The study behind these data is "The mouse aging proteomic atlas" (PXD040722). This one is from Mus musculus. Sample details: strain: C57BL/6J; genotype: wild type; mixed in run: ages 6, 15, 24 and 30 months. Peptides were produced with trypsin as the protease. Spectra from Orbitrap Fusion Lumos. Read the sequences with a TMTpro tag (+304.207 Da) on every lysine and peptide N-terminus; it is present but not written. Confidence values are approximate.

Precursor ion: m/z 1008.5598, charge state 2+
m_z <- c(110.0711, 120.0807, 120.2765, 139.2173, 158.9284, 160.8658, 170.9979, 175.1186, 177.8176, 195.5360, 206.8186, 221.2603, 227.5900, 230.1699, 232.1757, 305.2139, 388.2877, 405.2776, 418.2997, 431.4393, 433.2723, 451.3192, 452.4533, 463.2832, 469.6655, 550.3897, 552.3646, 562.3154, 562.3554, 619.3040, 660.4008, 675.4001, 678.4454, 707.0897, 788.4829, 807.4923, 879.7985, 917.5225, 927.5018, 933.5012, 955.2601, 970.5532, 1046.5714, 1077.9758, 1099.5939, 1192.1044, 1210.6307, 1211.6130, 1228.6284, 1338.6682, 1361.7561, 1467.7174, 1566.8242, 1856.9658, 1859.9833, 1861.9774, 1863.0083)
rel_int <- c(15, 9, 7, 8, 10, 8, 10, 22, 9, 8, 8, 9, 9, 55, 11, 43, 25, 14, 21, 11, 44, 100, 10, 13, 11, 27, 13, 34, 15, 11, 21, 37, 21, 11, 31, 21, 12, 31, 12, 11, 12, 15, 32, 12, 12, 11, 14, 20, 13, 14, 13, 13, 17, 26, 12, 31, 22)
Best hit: QELLEEYEQVK
Match confidence: 99%
Modifications: only the fixed ones
Monoisotopic mass: 2015.1072 Da
Matched intensity: 49%
Cleavages seen: 10 of 10
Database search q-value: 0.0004
Protein's organism: Mus musculus
Neutral mass: 2015.105 Da
Ion assignments:
mz,ion
451.3192,y1
550.3897,y2
678.4454,y3
807.4923,y4
970.5532,y5
1099.5939,y6
1228.6284,y7
433.2723,b1
562.3154,b2
675.4001,b3
788.4829,b4
917.5225,b5
1046.5714,b6
1338.6682,b8
1210.6307,y7-H2O
1211.6130,y7-NH3
1566.8242,y10-NH3
405.2776,a1
305.2139,whole tag